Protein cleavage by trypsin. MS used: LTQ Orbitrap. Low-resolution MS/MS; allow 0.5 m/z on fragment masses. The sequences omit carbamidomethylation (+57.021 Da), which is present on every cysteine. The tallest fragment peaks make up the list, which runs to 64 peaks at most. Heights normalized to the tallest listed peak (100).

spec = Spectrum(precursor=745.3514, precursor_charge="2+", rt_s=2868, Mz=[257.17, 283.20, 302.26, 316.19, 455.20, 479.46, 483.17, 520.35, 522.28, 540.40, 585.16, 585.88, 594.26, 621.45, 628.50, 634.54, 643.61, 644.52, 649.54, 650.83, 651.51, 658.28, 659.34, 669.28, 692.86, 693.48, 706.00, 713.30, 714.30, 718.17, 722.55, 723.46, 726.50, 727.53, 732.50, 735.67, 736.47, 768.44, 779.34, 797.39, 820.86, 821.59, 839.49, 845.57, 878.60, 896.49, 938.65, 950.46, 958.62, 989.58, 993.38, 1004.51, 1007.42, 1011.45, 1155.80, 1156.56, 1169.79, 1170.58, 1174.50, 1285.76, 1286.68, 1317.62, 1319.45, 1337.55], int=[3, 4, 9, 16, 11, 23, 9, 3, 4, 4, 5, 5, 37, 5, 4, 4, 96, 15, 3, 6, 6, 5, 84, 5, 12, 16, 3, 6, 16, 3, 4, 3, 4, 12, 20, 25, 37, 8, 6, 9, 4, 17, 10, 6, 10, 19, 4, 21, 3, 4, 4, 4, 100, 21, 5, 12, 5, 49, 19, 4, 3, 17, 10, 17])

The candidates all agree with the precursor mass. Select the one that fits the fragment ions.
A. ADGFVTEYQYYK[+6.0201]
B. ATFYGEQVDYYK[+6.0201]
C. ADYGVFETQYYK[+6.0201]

Answer B: ATFYGEQVDYYK[+6.0201]. Per candidate, the matched b and y ions number 5 for A, 19 for B and 5 for C.

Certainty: 99%
Peak annotations:
302.26,b3-H2O+
316.19,y2+
455.20,a4+
479.46,y3+
483.17,b4+
522.28,b5-H2O+
585.88,y9++
594.26,y4+
659.34,y10++
669.28,b6+
693.48,y5+
736.47,precursor-H2O++
779.34,b7-H2O+
797.39,b7+
821.59,y6+
896.49,b8+
950.46,y7+
989.58,y8-H2O+
993.38,b9-H2O+
1007.42,y8+
1011.45,b9+
1156.56,b10-H2O+
1170.58,y9+
1174.50,b10+
1317.62,y10+
1337.55,b11+